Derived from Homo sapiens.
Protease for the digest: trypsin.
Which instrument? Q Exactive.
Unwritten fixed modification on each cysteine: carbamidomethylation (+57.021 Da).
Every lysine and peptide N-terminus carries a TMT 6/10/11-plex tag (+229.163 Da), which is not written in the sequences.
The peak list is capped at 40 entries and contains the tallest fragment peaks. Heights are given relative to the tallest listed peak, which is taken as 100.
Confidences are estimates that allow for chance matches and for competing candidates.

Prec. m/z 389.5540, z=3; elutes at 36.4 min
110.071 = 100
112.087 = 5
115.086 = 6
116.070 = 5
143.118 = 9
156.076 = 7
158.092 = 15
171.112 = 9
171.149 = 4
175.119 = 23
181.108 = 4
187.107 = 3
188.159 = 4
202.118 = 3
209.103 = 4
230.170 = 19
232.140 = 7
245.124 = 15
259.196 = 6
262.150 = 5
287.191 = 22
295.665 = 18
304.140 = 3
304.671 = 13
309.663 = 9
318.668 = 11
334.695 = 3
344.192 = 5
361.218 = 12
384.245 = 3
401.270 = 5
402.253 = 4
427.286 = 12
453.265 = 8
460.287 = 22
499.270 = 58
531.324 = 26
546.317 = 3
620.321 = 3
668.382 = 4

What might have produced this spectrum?
GPN[+0.9840]HAVVSR, confident

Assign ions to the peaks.
175.119 y1
262.150 y2
361.218 y3
460.287 y4
531.324 y5
668.382 y6
334.695 y6++
287.191 b1
384.245 b2
499.270 b3
318.668 b4++
158.092 y1-NH3
245.124 y2-NH3
344.192 y3-NH3
309.663 b4-H2O++
259.196 a1
143.118 internal AV-CO
171.112 internal AV
181.108 internal HA-CO
187.107 internal VS
209.103 internal HA
110.071 immonium H
112.087 immonium R-NH3
230.170 whole tag

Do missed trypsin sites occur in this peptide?
None.

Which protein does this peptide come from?
Serotransferrin (TF, Q29443, Bos taurus), residues 608 to 616.

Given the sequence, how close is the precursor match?
That is an error of -0.4 ppm, since the calculated m/z is 389.5542.